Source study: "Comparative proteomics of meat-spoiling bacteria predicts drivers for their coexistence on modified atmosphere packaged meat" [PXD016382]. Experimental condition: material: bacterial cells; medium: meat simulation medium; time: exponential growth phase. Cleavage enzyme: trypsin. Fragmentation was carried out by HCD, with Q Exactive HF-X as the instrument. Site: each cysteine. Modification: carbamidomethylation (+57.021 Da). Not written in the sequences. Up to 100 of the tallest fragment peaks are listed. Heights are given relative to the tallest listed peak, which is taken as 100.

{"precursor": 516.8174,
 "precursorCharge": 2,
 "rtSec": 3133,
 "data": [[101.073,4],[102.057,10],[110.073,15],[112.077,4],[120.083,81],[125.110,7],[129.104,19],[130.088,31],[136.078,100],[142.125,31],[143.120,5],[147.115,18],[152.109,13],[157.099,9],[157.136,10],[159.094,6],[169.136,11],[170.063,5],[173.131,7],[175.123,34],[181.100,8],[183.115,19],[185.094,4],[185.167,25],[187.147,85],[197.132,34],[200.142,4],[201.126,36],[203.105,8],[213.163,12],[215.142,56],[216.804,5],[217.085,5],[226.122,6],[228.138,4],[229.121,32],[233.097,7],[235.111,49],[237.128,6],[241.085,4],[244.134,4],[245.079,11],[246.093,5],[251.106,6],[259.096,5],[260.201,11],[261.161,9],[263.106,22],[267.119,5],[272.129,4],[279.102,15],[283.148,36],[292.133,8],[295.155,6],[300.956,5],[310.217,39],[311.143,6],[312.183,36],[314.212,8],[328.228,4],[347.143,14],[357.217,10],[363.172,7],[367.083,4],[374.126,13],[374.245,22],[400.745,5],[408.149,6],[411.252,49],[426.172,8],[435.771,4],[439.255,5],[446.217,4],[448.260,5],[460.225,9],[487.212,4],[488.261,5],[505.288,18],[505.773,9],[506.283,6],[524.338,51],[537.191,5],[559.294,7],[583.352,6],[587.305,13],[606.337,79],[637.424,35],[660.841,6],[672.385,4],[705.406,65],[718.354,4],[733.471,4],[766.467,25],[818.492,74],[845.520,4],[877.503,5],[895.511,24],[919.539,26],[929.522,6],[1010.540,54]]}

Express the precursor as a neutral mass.
1031.620 Da, from (m/z − 1.00728) × 2.

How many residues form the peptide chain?
9 amino acid residues.

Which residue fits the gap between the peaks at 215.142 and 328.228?
The step is 113.086; leucine or isoleucine (L/I) has residue mass 113.084 and matches it.

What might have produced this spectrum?
LTLVTMNLK - 99%

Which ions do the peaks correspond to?
a2	187.147
y5	606.337
y7	818.492
y6	705.406
b2	215.142
b3-H2O	310.217
b2-H2O	197.132
y1-NH3	130.088
y8	919.539
y3	374.245
y1-H2O	129.104
y4	505.288
y1	147.115
internal-TMN	347.143
y2	260.201
y3-NH3	357.217
internal-TMNL	460.225
internal-TLV	314.212
y5-NH3²⁺	295.155
y7-H2O²⁺	400.745
y4-NH3	488.261
b3	328.228
Likely also present: IDFYDEELLVHR (3+), giving y1 175.123, b2 229.121, y2 312.183, y3 411.252, y4 524.338, y5 637.424, y6 766.467, y7 895.511, y8 1010.540